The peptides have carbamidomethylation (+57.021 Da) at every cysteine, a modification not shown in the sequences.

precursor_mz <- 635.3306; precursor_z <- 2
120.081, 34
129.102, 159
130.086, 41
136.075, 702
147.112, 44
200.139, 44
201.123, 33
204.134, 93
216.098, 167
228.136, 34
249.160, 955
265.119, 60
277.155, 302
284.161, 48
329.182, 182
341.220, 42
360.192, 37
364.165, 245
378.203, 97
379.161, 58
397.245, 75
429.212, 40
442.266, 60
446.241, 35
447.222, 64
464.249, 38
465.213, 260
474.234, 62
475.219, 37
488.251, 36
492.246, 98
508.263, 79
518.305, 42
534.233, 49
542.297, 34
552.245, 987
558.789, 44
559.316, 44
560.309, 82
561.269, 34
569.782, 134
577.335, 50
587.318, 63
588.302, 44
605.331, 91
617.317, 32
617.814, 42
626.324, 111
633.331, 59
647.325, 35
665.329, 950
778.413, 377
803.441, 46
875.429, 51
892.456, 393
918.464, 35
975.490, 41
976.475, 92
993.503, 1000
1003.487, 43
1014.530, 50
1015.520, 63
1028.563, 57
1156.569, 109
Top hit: LYTNLISTCGK (prob. 99%)
Calculated monoisotopic mass: 1268.6435 Da
Bond coverage: 10 of 10
Source protein: PROP1-like PPR domain-containing protein (KIW84_074136, A0A9D4ZY80)
Protein positions: 501-511
Organism: Pisum sativum
Observed mass: 1268.647 Da
Order taken from the database: none
Fragment matches: 129.10 y1-H2O+ | 130.09 y1-NH3+ | 136.08 immonium Y | 147.11 y1+ | 200.14 internal NL-CO | 201.12 internal IS | 204.13 y2+ | 216.10 internal TN | 228.14 internal NL | 249.16 a2+ | 265.12 internal YT | 277.16 b2+ | 329.18 internal TNL | 341.22 internal NLI | 360.19 b3-H2O+ | 364.17 y3+ | 378.20 b3+ | 379.16 internal YTN | 442.27 internal TNLI | 464.25 a4+ | 465.21 y4+ | 474.23 b4-H2O+ | 475.22 b4-NH3+ | 488.25 y9-H2O++ | 492.25 b4+ | 534.23 y5-H2O+ | 552.25 y5+ | 569.78 y10-H2O++ | 577.34 a5+ | 587.32 b5-H2O+ | 588.30 b5-NH3+ | 605.33 b5+ | 626.32 precursor-H2O++ | 665.33 y6+ | 778.41 y7+ | 875.43 y8-NH3+ | 892.46 y8+ | 975.49 y9-H2O+ | 976.48 y9-NH3+ | 993.50 y9+ | 1156.57 y10+

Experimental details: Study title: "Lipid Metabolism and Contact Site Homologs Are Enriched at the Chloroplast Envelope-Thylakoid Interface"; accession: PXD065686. Species sampled: Lathyrus oleraceus. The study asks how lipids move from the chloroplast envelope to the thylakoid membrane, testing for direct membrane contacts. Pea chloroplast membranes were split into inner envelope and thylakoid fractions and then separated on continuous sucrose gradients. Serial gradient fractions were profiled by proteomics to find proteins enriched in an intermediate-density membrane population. Sample conditions: material: chloroplast membrane fraction; extract: sucrose gradient membrane fraction, in-gel tryptic digest. Digestion was done with trypsin. Measurements were performed with Orbitrap Eclipse as the instrument.